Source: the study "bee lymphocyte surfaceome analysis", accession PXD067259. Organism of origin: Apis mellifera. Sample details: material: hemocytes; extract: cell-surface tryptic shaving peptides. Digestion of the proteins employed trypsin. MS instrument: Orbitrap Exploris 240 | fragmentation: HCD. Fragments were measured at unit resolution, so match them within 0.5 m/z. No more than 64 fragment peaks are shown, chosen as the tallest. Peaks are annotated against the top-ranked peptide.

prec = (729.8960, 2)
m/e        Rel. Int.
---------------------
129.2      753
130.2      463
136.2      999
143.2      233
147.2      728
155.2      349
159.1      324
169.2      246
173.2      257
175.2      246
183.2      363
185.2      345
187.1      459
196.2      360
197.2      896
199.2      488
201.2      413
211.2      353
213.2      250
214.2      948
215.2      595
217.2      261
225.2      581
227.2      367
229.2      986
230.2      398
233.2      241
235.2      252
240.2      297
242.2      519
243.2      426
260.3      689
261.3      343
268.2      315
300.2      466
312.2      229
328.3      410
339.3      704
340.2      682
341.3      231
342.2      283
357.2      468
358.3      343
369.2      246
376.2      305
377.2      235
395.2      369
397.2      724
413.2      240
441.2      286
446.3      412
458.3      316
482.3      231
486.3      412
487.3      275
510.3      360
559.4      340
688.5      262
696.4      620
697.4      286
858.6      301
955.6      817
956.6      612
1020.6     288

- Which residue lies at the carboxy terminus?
  K, lysine.

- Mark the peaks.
  147.2 y1+ +K | 260.3 y2+ +I | 446.3 y4+ +AD | 559.4 y5+ +I | 688.5 y6+ +E | 858.6 y8+ +GI | 955.6 y9+ +P | 242.2 b2+ +QL | 357.2 b3+ +D | 129.2 y1-H2O+ | 225.2 b2-NH3+ | 486.3 b4-H2O+ | 214.2 a2+ | 956.6 y9+ isotope

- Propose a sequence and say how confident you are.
  QLDFPGIEIADIK (0.99)

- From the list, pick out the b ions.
  b2 and b3.

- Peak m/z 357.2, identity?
  m/z 357.2 is assigned as b3+, that is, the first 3 residues (QLD), charge 1+.

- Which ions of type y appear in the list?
  y1, y2, y4, y5, y6, y8 and y9.